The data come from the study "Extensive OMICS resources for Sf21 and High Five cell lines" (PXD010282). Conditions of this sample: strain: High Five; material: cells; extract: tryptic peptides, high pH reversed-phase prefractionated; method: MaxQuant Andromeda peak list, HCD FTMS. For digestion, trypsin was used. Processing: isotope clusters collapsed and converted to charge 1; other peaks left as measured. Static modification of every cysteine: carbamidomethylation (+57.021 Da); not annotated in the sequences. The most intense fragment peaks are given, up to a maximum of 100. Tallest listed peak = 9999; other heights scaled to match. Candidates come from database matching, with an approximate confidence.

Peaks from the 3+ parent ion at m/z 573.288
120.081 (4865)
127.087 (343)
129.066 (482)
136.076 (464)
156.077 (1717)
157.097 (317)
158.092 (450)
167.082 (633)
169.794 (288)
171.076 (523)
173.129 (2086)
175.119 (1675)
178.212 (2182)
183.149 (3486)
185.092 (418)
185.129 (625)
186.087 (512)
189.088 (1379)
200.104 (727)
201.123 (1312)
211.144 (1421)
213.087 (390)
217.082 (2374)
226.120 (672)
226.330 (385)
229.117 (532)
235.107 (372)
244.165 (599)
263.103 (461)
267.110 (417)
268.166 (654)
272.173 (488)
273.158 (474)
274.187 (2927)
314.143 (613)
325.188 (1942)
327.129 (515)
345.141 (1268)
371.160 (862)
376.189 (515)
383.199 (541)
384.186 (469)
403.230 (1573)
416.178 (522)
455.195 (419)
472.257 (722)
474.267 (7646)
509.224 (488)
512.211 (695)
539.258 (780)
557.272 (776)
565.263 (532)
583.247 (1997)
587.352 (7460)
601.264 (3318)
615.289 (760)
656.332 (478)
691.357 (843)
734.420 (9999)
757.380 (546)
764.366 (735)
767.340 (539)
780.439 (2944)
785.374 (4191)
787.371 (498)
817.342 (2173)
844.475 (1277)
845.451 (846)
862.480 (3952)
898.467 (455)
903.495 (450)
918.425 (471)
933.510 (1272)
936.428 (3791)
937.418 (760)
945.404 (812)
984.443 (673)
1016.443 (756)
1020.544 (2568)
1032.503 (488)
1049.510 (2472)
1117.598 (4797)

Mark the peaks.
ion	m/z
y1	175.119
y2	274.187
y3	403.230
y4	474.267
y5	587.352
y6	734.420
y7	862.480
y8	933.510
y9	1020.544
y10	1117.598
b2	217.082
b4	345.141
b5	416.178
b8	601.264
b12	984.443
y1-NH3	158.092
y7-H2O	844.475
y7-NH3	845.451
b4-H2O	327.129
b7-H2O	512.211
b8-H2O	583.247
b10-H2O	767.340
a2	189.088
int. AG	129.066
int. PS-CO	157.097
int. PS-H2O	167.082
int. PS	185.092
int. LA	185.129
int. GAG	186.087
int. AQ	200.104
int. EV-CO	201.123
int. GAP	226.120
int. EV	229.117
int. PSAQ	384.186
immonium F	120.081

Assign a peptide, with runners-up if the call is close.
TDAGAGGAPSAQFLAEVR (confidence 0.99)

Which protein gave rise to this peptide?
Protein ERGIC-53 (LOC113500159, A0A7E5W8Y5, Trichoplusia ni), residues 415 to 432.

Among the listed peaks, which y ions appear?
y1, y2, y3, y4, y5, y6, y7, y8, y9 and y10.

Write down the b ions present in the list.
b2, b4, b5, b8 and b12.

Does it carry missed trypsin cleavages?
No missed sites.